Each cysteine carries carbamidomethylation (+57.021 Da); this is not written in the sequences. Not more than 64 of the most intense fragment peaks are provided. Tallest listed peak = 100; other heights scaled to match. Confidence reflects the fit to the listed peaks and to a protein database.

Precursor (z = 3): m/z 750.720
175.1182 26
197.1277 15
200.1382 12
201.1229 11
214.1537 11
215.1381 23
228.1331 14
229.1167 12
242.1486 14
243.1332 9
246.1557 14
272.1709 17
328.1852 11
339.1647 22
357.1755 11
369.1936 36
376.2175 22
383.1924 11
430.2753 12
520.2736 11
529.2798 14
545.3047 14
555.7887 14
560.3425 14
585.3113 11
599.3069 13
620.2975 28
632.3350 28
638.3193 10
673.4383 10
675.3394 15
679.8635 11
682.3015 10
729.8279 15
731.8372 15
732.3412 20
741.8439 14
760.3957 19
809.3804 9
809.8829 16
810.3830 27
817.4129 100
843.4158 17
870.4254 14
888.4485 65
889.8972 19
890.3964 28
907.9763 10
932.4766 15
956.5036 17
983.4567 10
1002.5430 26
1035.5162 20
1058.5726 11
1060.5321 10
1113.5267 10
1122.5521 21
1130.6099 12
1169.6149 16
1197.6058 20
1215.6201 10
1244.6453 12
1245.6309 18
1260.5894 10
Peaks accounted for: 175.1182 y1; 246.1557 y2; 430.2753 y4; 520.2736 b9-H2O^2; 529.2798 b9^2; 545.3047 y5; 555.7887 b10-H2O^2; 599.3069 b11-H2O^2; 632.3350 y6; 760.3957 y7; 817.4129 y8; 843.4158 b7; 888.4485 y9; 956.5036 b8; 1035.5162 y10; 1122.5521 y11; 1197.6058 b11-H2O; 1215.6201 b11
Possible sequences:
  KQQLESELTASFAGQSDAIAR [0.90]
Modifications: none | Intensity explained: 38% | Backbone bonds with an ion: 13 of 20 | Order not shown by the fragments: K1-E7, A18-I19

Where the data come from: Experimental condition: organism: Synechococcus; treatment: cyanophage infection. Proteins were cut into peptides with trypsin. Spectra were acquired by HCD fragmentation; the instrument was Q Exactive.